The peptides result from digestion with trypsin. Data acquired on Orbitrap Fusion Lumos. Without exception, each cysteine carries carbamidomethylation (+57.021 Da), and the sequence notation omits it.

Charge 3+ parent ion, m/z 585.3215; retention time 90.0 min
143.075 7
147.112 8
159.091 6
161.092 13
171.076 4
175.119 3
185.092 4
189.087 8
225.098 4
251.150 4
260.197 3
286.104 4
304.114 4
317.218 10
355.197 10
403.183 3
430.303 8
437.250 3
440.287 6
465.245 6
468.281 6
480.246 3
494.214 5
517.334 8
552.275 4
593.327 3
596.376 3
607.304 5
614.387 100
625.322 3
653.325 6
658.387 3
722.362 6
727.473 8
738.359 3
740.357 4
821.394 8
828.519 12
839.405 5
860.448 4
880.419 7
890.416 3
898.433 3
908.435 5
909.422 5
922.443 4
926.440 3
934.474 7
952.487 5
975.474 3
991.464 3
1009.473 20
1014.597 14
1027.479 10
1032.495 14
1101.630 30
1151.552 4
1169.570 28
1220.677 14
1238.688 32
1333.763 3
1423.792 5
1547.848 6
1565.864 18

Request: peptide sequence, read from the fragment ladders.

A neutral mass of 1752.943 Da follows from the precursor at m/z 585.3215 with charge 3+.

Reading the y ions from the C-terminus, with water plus a proton (19.018) as the start:
y1 147.112: +128.094 = K
y2 260.197: +113.085 = L/I
y3 317.218: +57.021 = G
y4 430.303: +113.085 = L/I
y5 517.334: +87.031 = S
y6 614.387: +97.053 = P
y7 727.473: +113.086 = L/I
y8 828.519: +101.046 = T
y9 1014.597: +186.078 = W
y10 1101.630: +87.033 = S
y11 1238.688: +137.058 = H
y ion 1565.864: +327.176 = a stretch of undetermined residues
Delta mass, final y ion to intact peptide (MH+): 188.09 = a gap that may be S + T (this step gives no order)

b ions read from the N-terminal end; the starting point is a proton (1.007):
b2 189.087: +188.080 = a gap that may be G + M, or S + T (this step gives no order)
b3 304.114: +115.027 = D
b4 403.183: +99.069 = V
b6 653.325: +250.142 = a gap that may be H + L/I (this step gives no order)
b7 740.357: +87.032 = S
b8 926.440: +186.083 = W
b9 1027.479: +101.039 = T

The complement of y 1238.688 lies 113.09 from b 403.183: L/I

Partial sequence: {188.080}DVLHSWTLPSLGLK. L = Leu or Ile.

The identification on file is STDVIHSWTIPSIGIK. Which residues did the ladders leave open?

- ST: calculated 188.080, observed 188.080
Its calculated mass is 1752.941 Da, and the precursor gives 1752.943.

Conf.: near certain, 99%
Interpreted peaks: 147.112 = y1, 159.091 = Imm-W, 161.092 = a2, 171.076 = b2-H2O, 185.092 = internal-PS, 189.087 = b2, 225.098 = internal-HS, 251.150 = internal-IH, 260.197 = y2, 286.104 = b3-H2O, 304.114 = b3, 317.218 = y3, 355.197 = internal-PSIG, 403.183 = b4, 430.303 = y4, 437.250 = internal-VIHS, 465.245 = internal-DVIH, 468.281 = internal-PSIGI, 517.334 = y5, 596.376 = y6-H2O, 614.387 = y6, 653.325 = b6, 727.473 = y7, 740.357 = b7, 828.519 = y8, 926.440 = b8, 1009.473 = b9-H2O, 1014.597 = y9, 1027.479 = b9, 1101.630 = y10, 1220.677 = y11-H2O, 1238.688 = y11, 1333.763 = y12-H2O, 1547.848 = y14-H2O, 1565.864 = y14